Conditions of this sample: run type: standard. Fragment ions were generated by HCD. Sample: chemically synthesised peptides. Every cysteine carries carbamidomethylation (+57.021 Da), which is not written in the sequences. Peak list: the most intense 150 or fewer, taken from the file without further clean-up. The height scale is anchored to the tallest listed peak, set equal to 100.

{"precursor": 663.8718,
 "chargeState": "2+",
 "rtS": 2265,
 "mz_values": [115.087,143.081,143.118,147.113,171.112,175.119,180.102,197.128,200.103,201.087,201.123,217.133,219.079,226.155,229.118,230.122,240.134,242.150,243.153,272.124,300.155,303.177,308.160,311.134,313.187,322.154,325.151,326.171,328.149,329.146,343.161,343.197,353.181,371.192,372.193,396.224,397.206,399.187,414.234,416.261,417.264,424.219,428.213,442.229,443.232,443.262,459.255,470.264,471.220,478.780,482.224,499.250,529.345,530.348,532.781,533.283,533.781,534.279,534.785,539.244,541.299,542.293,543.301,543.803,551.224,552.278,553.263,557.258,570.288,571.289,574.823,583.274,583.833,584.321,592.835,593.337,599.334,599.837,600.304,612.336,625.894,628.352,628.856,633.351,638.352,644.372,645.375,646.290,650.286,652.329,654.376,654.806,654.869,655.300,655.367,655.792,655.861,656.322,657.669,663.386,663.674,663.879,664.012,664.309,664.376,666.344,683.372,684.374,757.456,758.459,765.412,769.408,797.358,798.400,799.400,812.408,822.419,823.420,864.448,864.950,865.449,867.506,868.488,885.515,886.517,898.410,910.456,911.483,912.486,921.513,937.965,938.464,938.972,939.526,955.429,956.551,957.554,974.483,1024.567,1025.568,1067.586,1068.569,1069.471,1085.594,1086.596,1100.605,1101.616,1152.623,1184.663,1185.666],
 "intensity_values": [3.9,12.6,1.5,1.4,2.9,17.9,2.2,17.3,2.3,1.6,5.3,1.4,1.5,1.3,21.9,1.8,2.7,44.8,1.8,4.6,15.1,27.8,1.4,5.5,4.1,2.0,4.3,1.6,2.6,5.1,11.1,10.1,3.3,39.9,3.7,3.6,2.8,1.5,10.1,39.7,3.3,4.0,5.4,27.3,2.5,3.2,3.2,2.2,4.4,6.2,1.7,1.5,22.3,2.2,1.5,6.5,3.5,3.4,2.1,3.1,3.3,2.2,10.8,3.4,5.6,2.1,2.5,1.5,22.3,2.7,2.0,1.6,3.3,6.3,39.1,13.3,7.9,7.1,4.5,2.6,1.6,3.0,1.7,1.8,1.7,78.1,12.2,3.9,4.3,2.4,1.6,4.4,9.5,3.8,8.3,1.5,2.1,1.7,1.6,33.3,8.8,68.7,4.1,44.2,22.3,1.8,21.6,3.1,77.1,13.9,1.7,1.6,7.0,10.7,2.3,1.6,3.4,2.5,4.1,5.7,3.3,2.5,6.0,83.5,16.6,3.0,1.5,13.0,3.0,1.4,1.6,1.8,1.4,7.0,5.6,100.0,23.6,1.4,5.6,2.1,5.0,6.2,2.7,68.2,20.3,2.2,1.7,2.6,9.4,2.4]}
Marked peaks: 175.12 is y1, 303.18 is y2, 416.26 is y3, 529.35 is y4, 644.37 is y5, 757.46 is y6, 885.52 is y7, 443.26 is y7(2+), 956.55 is y8, 478.78 is y8(2+), 1085.59 is y9, 543.30 is y9(2+), 1184.66 is y10, 592.84 is y10(2+), 628.35 is y11(2+), 143.08 is b2, 242.15 is b3, 371.19 is b4, 442.23 is b5, 570.29 is b6, 683.37 is b7, 798.40 is b8, 911.48 is b9, 1024.57 is b10, 1152.62 is b11, 867.51 is y7-18, 868.49 is y7-17, 939.53 is y8-17, 470.26 is y8-17(2+), 1067.59 is y9-18, 1068.57 is y9-17, 583.83 is y10-18(2+), 584.32 is y10-17(2+), 353.18 is b4-18, 424.22 is b5-18, 552.28 is b6-18, 553.26 is b6-17, 666.34 is b7-17, 115.09 is a2, 343.20 is a4, 414.23 is a5, 542.29 is a6, 654.87 is parent-18(2+), 143.12 is int. AV-28, 171.11 is int. AV, 200.10 is int. AQ, 201.09 is int. EA, 201.12 is int. VE-28, 229.12 is int. VE, 300.16 is int. AVE, 311.13 is int. EAQ-18, 313.19 is int. AQL, 329.15 is int. EAQ, 428.21 is int. VEAQ, 230.12 is int. VE isotope, 243.15 is b3 isotope, 372.19 is b4 isotope, 417.26 is y3 isotope, 443.23 is b5 isotope, 530.35 is y4 isotope, 543.80 is y9(2+) isotope, 571.29 is b6 isotope, 593.34 is y10(2+) isotope, 628.86 is y11(2+) isotope, 645.38 is y5 isotope, 655.37 is parent-18(2+) isotope, 684.37 is b7 isotope, 758.46 is y6 isotope, 799.40 is b8 isotope, 886.52 is y7 isotope, 912.49 is b9 isotope, 957.55 is y8 isotope, 1025.57 is b10 isotope, 1086.60 is y9 isotope, 1185.67 is y10 isotope
First choice: AAVEAQLDIIQR (0.99)
Modified residues: none
Monoisotopic mass: 1325.7303 Da
Precursor error: -1.0 ppm
Matched intensity: 73%
Order not fixed by the main ion series: none